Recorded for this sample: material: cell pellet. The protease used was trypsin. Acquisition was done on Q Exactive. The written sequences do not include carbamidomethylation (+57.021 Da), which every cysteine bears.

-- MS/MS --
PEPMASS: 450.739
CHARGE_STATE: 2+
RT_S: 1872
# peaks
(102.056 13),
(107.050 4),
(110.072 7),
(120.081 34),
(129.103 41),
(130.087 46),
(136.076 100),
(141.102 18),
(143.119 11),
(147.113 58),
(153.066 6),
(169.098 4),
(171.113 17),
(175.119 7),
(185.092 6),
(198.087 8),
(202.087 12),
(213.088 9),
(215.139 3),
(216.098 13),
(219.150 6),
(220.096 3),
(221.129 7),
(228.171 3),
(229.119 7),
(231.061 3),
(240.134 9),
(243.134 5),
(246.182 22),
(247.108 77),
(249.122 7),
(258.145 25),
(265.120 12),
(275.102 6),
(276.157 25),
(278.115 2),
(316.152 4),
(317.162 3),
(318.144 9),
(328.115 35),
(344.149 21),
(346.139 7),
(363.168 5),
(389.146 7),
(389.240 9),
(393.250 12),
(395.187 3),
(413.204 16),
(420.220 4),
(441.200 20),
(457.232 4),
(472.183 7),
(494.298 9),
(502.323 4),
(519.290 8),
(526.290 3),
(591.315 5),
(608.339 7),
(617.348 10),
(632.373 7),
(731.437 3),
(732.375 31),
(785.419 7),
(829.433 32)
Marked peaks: y1 at 147.113, y2 at 276.157, y3 at 389.240, y4 at 502.323, y5 at 617.348, y6 at 732.375, y7 at 829.433, b2 at 169.098, y1-H2O at 129.103, y1-NH3 at 130.087, y2-H2O at 258.145, a2 at 141.102, PDD internal at 328.115, DDL internal at 344.149, PDDL internal at 441.200, DDLI internal at 457.232, E immonium at 102.056
Suggested sequence: APDDLIEK (0.99)
Intensity explained: 43%
Backbone bonds with an ion: 7 of 7
Precursor neutral mass: 899.463 Da
Probable second peptide in the scan: VAVLVSTGR (2+), giving b2 at 171.113, y1 at 175.119, y4 at 420.220, y5 at 519.290, y6 at 632.373, y7 at 731.437